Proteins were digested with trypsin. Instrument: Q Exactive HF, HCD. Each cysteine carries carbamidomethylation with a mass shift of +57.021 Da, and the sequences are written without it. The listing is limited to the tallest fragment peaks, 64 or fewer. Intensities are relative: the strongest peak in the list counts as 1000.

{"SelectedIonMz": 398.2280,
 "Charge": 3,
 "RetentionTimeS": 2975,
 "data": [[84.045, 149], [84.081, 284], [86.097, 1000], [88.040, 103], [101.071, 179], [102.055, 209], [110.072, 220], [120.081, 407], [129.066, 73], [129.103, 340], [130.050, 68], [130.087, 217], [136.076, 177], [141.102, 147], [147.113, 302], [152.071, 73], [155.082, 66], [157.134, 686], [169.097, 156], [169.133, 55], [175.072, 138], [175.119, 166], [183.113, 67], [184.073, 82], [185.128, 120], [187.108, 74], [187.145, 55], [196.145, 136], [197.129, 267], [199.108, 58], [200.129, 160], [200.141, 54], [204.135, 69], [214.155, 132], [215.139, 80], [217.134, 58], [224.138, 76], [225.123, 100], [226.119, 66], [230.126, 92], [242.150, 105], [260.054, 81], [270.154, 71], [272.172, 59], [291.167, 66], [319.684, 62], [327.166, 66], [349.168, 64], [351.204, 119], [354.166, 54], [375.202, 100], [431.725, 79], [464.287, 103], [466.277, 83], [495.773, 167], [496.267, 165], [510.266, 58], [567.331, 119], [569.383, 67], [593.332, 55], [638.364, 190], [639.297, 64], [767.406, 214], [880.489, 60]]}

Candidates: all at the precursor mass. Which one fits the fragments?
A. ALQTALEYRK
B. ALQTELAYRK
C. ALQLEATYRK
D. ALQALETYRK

Final answer: C, ALQLEATYRK.

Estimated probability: 99%
Ion assignments:
mz,ion
86.097,imm. L/I
157.134,a2
129.103,y1-H2O
147.113,y1
84.081,imm. K-NH3
130.087,y1-NH3
767.406,y6
102.055,imm. E
638.364,y5
101.071,imm. Q
136.076,imm. Y
495.773,y8-H2O++
496.267,y8-NH3++
84.045,imm. E-H2O
185.128,b2
567.331,y4
375.202,y6-H2O++
466.277,y3
319.684,y5++
880.489,y7